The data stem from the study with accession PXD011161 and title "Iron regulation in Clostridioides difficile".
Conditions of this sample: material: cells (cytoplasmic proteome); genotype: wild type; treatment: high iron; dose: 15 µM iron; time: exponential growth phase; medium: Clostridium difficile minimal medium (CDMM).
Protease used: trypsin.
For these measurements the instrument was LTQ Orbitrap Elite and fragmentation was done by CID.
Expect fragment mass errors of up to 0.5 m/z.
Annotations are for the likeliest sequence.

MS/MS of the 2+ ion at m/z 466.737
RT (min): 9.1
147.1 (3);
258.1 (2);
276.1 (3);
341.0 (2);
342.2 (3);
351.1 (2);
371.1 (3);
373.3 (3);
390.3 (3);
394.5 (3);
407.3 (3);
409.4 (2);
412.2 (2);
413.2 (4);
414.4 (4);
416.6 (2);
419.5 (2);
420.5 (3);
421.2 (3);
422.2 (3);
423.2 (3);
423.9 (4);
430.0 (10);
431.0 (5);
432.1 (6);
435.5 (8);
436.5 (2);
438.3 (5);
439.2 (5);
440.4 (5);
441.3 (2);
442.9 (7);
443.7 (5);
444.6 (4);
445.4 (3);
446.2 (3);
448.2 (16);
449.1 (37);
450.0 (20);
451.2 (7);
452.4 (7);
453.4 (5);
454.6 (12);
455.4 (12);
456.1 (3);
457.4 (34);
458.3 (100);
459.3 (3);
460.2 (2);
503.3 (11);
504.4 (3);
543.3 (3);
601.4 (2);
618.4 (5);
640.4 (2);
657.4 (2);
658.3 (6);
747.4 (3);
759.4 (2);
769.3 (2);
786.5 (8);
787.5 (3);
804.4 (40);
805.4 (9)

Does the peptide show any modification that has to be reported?
No modification to report.

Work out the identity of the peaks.
147.1 [y1 +K] | 390.3 [y3 +NE] | 503.3 [y4 +I] | 618.4 [y5 +D] | 747.4 [y6 +E] | 804.4 [y7 +G] | 543.3 [b5] | 657.4 [b6 +N] | 786.5 [b7 +E] | 258.1 [y2-H2O] | 412.2 [b4-H2O] | 413.2 [b4-NH3] | 640.4 [b6-NH3] | 769.3 [b7-NH3] | 457.4 [parent-H2O 2+] | 504.4 [y4 iso1] | 787.5 [b7 iso1] | 805.4 [y7 iso1]

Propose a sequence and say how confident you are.
#1 KGEDINEK	99%